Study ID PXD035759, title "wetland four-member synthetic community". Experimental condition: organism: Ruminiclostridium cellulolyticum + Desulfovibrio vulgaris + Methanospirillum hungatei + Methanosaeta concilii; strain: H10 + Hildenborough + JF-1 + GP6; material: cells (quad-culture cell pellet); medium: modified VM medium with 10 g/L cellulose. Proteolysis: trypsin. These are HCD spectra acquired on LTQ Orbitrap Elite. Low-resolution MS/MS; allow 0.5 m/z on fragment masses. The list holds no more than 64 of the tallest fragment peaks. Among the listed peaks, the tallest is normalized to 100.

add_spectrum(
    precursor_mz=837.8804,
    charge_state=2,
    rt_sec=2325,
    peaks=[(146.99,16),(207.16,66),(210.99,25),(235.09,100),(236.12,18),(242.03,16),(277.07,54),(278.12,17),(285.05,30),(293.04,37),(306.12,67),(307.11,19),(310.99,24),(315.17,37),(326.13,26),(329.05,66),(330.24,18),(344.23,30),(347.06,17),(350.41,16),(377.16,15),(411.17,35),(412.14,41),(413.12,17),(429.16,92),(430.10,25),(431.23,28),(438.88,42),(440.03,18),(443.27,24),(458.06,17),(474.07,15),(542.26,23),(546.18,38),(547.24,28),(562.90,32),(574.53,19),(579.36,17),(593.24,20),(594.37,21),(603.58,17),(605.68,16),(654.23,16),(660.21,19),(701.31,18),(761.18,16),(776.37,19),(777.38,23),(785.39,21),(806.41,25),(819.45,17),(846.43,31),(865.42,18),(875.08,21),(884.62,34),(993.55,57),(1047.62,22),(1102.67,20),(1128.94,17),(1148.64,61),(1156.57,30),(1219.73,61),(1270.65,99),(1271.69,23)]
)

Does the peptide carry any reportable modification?
No, none to report.

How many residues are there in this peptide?
The peptide is 14 residues long.

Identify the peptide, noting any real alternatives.
SFAVNYFNGEDHFK
Probability: 99%
Lower-ranked matches: none in contention

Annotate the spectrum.
m/z 146.99: y1
m/z 207.16: a2
m/z 235.09: b2
m/z 306.12: b3
m/z 377.16: a4
m/z 431.23: y3
m/z 546.18: y4
m/z 846.43: y7
m/z 993.55: y8
m/z 1156.57: y9
m/z 1270.65: y10
m/z 1271.69: y10 isotope

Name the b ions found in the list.
b2 and b3.

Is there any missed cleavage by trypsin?
Missed sites: 0.

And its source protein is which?
S-layer domain protein (Ccel_3132, B8I097, Ruminiclostridium cellulolyticum), residues 330 to 343.

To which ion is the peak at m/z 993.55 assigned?
The peak at m/z 993.55 is y8: the last 8 residues (FNGEDHFK), charge 1+.